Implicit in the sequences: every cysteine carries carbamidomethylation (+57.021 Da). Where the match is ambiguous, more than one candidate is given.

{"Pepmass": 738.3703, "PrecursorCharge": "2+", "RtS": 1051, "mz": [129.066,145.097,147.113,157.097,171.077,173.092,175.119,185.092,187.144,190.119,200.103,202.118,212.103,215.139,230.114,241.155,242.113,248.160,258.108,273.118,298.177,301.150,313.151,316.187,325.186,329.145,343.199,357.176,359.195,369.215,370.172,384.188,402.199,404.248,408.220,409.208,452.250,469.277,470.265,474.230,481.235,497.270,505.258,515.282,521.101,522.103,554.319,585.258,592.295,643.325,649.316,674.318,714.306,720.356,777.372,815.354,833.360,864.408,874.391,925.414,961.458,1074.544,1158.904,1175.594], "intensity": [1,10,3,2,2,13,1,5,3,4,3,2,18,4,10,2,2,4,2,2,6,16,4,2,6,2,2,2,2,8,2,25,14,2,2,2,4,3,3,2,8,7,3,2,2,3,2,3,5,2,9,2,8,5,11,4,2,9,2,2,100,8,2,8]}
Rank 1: TAQTLPSGAGSQETK
ID confidence: 99%
Other candidates: none close
Mods: none; Chemical formula: C60H102N18O25; Theoretical neutral mass: 1474.7264 Da; Backbone bonds with an ion: 12 of 14; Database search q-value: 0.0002; Organism: Canis lupus; Residues whose order the peaks leave open: T1-A2, Q12-E13
Peak identities:
- internal-GA, 129.066
- a2+, 145.097
- y1+, 147.113
- internal-PS-CO, 157.097
- b2+, 173.092
- internal-PS, 185.092
- internal-TL-CO, 187.144
- internal-AQ, 200.103
- internal-QT-CO, 202.118
- internal-QT-H2O, 212.103
- internal-TL, 215.139
- internal-QT, 230.114
- internal-PSG, 242.113
- y2+, 248.160
- internal-QE, 258.108
- internal-GSQ, 273.118
- internal-LPS, 298.177
- b3+, 301.150
- internal-PSGA, 313.151
- internal-QTL-H2O, 325.186
- internal-QTL, 343.199
- y3-H2O+, 359.195
- internal-PSGAG, 370.172
- b4-H2O+, 384.188
- b4+, 402.199
- y10++, 481.235
- b5-H2O+, 497.270
- y4+, 505.258
- b5+, 515.282
- y5+, 592.295
- y13-H2O++, 643.325
- y6+, 649.316
- y7+, 720.356
- y8+, 777.372
- y9+, 864.408
- y10+, 961.458
- y11+, 1074.544
- y12+, 1175.594

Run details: Sample: Canis lupus familiaris. Sample details: strain: adipose-derived mesenchymal stem cells; material: secretome (conditioned culture medium); health: healthy donor; medium: serum-free DMEM low glucose, 48 h; extract: TCA/deoxycholate protein precipitation, trypsin digest. Proteolytic enzyme: trypsin. Spectra from Q Exactive Plus.